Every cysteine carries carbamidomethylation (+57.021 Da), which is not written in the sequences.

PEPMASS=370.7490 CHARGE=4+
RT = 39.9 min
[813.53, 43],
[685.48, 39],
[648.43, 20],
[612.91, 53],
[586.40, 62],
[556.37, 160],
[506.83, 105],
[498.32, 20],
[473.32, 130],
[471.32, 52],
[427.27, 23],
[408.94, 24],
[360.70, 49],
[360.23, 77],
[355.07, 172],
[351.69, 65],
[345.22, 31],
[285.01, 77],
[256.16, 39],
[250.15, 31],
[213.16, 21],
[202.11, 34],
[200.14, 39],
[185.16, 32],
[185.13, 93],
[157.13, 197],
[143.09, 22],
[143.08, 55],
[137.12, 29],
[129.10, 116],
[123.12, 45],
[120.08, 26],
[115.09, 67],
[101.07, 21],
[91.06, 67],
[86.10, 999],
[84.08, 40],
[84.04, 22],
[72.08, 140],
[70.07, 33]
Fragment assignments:
L/I immonium 86.10
a2 157.13
y10++ 556.37
V immonium 72.08
y4 473.32
y1-H2O 129.10
y9++ 506.83
b2 185.13
y3 360.23
internal AA-CO 115.09
y5 586.40
internal AA 143.08
y11++ 612.91
y8++ 471.32
y7 813.53
K-NH3 immonium 84.08
b3 256.16
internal AK 200.14
y6 685.48
internal IV-CO 185.16
y11+++ 408.94
internal VAKQ 427.27
Q-NH3 immonium 84.04
internal IV 213.16
Q immonium 101.07
y12++ 648.43
y9-NH3++ 498.32
Assignment: LAAIVAKQVLLGRK
Reliability: firm
PTMs: none | Calculated monoisotopic mass: 1478.9661 Da | Explained intensity: 80% | From protein: Large ribosomal subunit protein uL13 (RPL13A, P40429)

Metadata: Origin (species): Homo sapiens. Sample details: strain: U2OS; material: cells; method: SILAC labelling, Q Exactive. Proteins were digested with trypsin. Fragment ions were generated by HCD.